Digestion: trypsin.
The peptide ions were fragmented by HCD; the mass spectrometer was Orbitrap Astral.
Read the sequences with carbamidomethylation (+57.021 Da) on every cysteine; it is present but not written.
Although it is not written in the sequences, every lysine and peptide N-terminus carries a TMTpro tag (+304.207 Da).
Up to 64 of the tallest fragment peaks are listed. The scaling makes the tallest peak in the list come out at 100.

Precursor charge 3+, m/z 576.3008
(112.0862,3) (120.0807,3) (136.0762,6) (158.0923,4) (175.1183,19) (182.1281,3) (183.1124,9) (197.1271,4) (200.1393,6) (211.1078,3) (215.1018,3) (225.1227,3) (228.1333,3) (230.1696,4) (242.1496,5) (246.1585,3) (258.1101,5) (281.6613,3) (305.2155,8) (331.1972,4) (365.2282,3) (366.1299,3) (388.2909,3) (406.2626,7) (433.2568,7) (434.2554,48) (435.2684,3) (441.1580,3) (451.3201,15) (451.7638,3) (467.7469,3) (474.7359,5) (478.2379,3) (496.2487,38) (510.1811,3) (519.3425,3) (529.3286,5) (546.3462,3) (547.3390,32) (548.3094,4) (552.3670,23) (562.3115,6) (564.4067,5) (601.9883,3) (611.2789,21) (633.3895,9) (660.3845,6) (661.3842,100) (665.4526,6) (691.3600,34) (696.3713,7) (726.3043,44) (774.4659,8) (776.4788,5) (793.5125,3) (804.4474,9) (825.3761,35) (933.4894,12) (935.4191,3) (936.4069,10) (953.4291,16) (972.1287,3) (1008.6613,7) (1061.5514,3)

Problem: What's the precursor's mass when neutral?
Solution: Taking the proton mass 1.00728 off the m/z and then multiplying by 3 gives 1725.881 Da.

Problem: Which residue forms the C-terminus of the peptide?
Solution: It is arginine (R).

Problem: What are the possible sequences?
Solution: ELNIQVDDSYAR
Assignment confidence: 99%
Other contenders: -

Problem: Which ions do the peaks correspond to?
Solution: 112.09 is immonium R-NH3; 136.08 is immonium Y; 158.09 is y(1)-NH3; 175.12 is y(1); 200.14 is internal LN-CO; 215.10 is internal VD; 228.13 is internal LN; 242.15 is internal IQ; 246.16 is y(2); 305.22 is intact tag; 366.13 is internal DSY; 406.26 is a(1); 434.26 is b(1); 478.24 is y(4)-H2O; 496.25 is y(4); 519.34 is a(2); 529.33 is b(2)-H2O; 547.34 is b(2); 611.28 is y(5); 633.39 is a(3); 661.38 is b(3); 726.30 is y(6); 774.47 is b(4); 825.38 is y(7); 935.42 is y(8)-H2O; 936.41 is y(8)-NH3; 953.43 is y(8)

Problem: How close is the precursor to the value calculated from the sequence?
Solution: The calculated m/z comes out at 576.3025, for an error of -3.0 ppm.

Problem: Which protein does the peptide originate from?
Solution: 1-phosphatidylinositol 4,5-bisphosphate phosphodiesterase delta-1 (PLCD1, P51178), residues 171 to 182.

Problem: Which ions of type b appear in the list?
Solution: b1, b2, b3 and b4.